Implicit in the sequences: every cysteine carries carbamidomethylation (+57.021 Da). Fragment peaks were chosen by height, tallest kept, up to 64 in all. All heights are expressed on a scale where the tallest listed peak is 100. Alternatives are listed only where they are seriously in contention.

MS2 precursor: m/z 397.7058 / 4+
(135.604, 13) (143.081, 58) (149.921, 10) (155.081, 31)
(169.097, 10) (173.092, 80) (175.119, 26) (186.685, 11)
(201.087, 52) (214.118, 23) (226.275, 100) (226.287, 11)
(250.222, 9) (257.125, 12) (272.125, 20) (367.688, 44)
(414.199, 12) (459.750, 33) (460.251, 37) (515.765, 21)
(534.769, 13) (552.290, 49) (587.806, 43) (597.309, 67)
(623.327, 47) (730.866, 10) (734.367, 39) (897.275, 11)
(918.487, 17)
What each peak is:
y1 +R	175.119
y4 +AVD	460.251
y5 +H	597.309
y6 +H	734.367
y6 2+	367.688
y8 +AL	918.487
y8 2+	459.750
y10 2+ +GQ	552.290
y11 2+ +A	587.806
y12 2+ +A	623.327
b2 +AE	201.087
b3 +A	272.125
b5 +AA	414.199
a2	173.092
internal AA	143.081
internal AAA	214.118
internal AGQ	257.125
What it could be:
#1 AEAAAAGQALHHAVDR (secure, 99%)
PTMs: none; Formula: C66H106N24O22; Share of listed intensity explained: 72%; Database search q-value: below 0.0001; Source protein: Uncharacterized protein (CHLRE_18g749797v5, A0A2K3CNK3); Organism: Chlamydomonas reinhardtii

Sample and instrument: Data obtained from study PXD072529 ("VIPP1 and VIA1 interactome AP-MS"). Organisms in this study: Synechocystis sp. PCC 6803 and Chlamydomonas reinhardtii. The study identifies interaction partners of the chloroplast protein VIA1 and the thylakoid remodelling factor VIPP1, using FLAG and anti-VIPP1 co-immunoprecipitation with mass spectrometry in Chlamydomonas reinhardtii under standard and high light, in wild type and via1 backgrounds, with bead-only or untagged controls. A FLAG IP of a tagged VIA1 ortholog in Synechocystis sp. PCC 6803 tests conservation. The sample: extract: co-immunoprecipitation eluate, in-gel trypsin digest. Proteins were subjected to digestion with trypsin. Fragmentation by HCD.